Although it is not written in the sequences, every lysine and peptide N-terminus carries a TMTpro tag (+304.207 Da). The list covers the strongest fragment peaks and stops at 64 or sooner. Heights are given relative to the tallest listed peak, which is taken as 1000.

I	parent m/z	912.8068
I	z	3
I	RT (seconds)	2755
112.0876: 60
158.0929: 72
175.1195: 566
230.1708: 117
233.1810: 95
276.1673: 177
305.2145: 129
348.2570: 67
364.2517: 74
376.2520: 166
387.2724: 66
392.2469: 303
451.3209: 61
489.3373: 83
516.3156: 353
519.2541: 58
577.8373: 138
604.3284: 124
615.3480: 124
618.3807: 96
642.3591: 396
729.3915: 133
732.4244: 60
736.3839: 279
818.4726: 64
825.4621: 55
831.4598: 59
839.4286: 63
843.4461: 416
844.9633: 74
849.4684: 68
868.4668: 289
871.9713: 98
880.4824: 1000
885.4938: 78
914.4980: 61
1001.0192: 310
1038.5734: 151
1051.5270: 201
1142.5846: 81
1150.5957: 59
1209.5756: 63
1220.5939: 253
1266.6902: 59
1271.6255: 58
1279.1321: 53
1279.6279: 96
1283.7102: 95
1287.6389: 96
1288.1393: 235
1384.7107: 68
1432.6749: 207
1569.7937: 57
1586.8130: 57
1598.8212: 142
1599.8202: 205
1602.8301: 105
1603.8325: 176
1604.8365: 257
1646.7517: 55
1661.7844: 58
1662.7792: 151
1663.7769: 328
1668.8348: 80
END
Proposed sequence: STQDLSDVSTDEVGIPLRNTER
Probability correct: 90%
Other contenders: none
PTMs: only the fixed ones
Calculated monoisotopic mass: 2735.3898 Da
Precursor mass error: +3.2 ppm
Explained intensity: 44%
Backbone bonds with an ion: 10 of 21
Residues the ladder does not order: T2-D4, S6-D7, S9-D11, V13-I15, P16-R18, N19-E21
Marked peaks: y1 at 175.12, y4 at 519.25, y7 at 885.49, y10^2 at 577.84, y11 at 1283.71, y11^2 at 642.36, y14 at 1586.81, y15^2 at 843.45, y18^2 at 1001.02, b1 at 392.25, b4 at 736.38, b5 at 849.47, b7 at 1051.53, b8 at 1150.60, y1-17 at 158.09, y7-17 at 868.47, y9-17 at 1038.57, y11-17 at 1266.69, y14-17 at 1569.79, b3-17 at 604.33, b5-18 at 831.46, b9-17 at 1220.59, a1 at 364.25, immonium R-17 at 112.09, tag ion at 305.21
Probable second peptide in the scan: SPDFTNENPLETR, 2+, precursor 912.46. Ions: y2 at 276.17, y5 at 615.35, y6 at 729.39, b8 at 1209.58, y12 at 1432.67

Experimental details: Sample species: Mus musculus. Digestion was done with trypsin. Fragmentation: HCD; instrument: Orbitrap Exploris 480.